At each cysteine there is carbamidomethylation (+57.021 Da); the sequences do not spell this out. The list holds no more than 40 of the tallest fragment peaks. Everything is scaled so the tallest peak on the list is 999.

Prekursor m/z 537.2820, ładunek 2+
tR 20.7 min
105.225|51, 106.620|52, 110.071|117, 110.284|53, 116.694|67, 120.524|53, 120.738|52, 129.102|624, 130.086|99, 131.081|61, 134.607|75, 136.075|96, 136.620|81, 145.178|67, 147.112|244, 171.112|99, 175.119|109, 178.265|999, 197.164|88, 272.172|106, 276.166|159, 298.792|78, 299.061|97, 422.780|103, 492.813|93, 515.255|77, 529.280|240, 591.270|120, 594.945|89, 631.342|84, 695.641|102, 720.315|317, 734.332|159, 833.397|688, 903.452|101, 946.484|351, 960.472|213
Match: LGGSQQDQIK
P(correct): 90%
Runners-up: none in contention
PTMs: none | Molecular formula: C44H76N14O17 | Calculated mass: 1072.5513 Da | Precursor error: -1.7 ppm | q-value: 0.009 | Order taken from the database: G3-Q5, Q6-I9
Explained peaks: 129.102 y1-18, 130.086 y1-17, 147.112 y1, 171.112 b2, 631.342 y5, 903.452 y8, 960.472 y9
Apparently also in the isolation window: KLLEGEETR, charge 2, m/z 537.79; its peaks: 175.119 y1, 276.166 y2, 591.270 y5, 720.315 y6, 833.397 y7, 946.484 y8

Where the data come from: The proteins had been digested by trypsin. Fragmentation by HCD; spectra measured on Orbitrap Fusion Lumos.